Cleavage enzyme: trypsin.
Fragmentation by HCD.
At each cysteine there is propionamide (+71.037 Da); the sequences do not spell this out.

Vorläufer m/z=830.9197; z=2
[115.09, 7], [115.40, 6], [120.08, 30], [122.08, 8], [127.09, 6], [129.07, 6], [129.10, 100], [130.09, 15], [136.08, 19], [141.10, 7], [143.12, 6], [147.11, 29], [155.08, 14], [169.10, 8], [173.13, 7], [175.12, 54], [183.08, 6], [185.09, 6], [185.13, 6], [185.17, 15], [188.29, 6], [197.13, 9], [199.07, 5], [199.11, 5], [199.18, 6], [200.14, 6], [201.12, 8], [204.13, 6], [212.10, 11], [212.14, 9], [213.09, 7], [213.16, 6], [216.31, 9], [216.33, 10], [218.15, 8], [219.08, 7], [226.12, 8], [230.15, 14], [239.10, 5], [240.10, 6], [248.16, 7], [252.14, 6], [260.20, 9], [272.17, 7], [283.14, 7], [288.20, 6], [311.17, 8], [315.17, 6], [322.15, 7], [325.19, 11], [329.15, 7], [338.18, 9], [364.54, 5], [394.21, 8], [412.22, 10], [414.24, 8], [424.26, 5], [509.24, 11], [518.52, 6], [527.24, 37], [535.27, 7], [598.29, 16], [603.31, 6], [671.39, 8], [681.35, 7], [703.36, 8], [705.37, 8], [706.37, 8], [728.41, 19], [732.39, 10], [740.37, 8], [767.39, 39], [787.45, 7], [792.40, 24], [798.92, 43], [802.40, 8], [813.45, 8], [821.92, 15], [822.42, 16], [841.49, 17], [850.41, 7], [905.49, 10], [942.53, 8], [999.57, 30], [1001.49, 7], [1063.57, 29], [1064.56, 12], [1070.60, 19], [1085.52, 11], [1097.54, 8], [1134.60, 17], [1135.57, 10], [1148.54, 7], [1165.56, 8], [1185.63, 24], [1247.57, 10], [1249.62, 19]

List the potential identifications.
[Gln->pyro-Glu]-QATKDAGTISGLNVM[Oxidation]R - confident, 99%

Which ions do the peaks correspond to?
155.08 a2+
175.12 y1+
183.08 b2+
315.17 int. KDA
322.15 y2+
394.21 b4-H2O+
412.22 b4+
509.24 b5-H2O+
527.24 b5+
535.27 y4+
598.29 b6+
705.37 y6+
728.41 y7-CH4SO+
792.40 y7+
798.92 precursor-CH4SO++
821.92 precursor-H2O++
822.42 precursor-NH3++
841.49 y8-CH4SO+
905.49 y8+
999.57 y10-CH4SO+
1063.57 y10+
1070.60 y11-CH4SO+
1134.60 y11+
1185.63 y12-CH4SO+
1249.62 y12+

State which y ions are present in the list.
y1, y2, y4, y6, y7, y8, y10, y11 and y12.

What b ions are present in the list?
b2, b4, b5 and b6.

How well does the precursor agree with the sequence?
Against the calculated m/z of 830.9198, the error is -0.1 ppm.